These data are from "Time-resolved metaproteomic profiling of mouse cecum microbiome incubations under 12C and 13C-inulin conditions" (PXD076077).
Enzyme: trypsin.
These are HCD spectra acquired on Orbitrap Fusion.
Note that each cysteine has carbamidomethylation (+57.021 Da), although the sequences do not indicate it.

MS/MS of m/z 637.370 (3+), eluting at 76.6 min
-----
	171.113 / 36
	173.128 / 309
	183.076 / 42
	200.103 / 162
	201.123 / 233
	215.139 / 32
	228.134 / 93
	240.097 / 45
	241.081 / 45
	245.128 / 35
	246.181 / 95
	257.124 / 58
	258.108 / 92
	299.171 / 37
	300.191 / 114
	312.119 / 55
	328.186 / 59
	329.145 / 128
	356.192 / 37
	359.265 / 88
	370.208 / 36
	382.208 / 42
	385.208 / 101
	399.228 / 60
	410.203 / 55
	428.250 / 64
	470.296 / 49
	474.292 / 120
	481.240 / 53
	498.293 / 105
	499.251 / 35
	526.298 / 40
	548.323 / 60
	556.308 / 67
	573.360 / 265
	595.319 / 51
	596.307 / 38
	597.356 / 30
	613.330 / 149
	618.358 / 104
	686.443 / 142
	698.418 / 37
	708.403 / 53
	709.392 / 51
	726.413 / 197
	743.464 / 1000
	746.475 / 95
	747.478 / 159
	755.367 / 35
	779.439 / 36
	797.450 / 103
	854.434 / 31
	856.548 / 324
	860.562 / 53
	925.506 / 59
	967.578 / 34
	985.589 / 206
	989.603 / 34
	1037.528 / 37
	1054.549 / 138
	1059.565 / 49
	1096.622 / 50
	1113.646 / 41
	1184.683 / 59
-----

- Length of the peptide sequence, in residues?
  Its length is 18 residues.

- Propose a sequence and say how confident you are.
  SLVQQGIAQELGIVDIVK (prob. 0.99)

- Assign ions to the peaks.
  [(743.464, "y7"), (856.548, "y8"), (173.128, "a2"), (573.360, "y5"), (201.123, "b2"), (985.589, "y9"), (726.413, "b7"), (200.103, "internal AQ"), (613.330, "b6"), (686.443, "y6"), (1054.549, "b10"), (329.145, "internal AQE"), (474.292, "y4"), (300.191, "b3"), (797.450, "b8"), (385.208, "internal GIVD"), (246.181, "y2"), (228.134, "internal VQ"), (258.108, "internal QE"), (359.265, "y3"), (556.308, "b5"), (428.250, "b4"), (548.323, "y10-H2O++"), (925.506, "b9"), (328.186, "internal IVD"), (1184.683, "y11"), (257.124, "internal QQ"), (708.403, "b7-H2O"), (709.392, "b7-NH3"), (595.319, "b6-H2O"), (1096.622, "y10-NH3"), (240.097, "internal QE-H2O"), (1113.646, "y10"), (596.307, "b6-NH3"), (1037.528, "b10-NH3"), (356.192, "internal VQQ"), (698.418, "a7"), (299.171, "internal QGI"), (779.439, "b8-H2O"), (171.113, "internal GI"), (370.208, "internal QGIA"), (967.578, "y9-H2O")]

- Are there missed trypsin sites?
  Count: 0.

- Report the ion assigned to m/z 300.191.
  m/z 300.191 is due to b3, that is, the first 3 residues (SLV), charge 1+.

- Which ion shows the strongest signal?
  The peak at m/z 743.464 belongs to y7, i.e. the last 7 residues (GIVDIVK), charge 1+.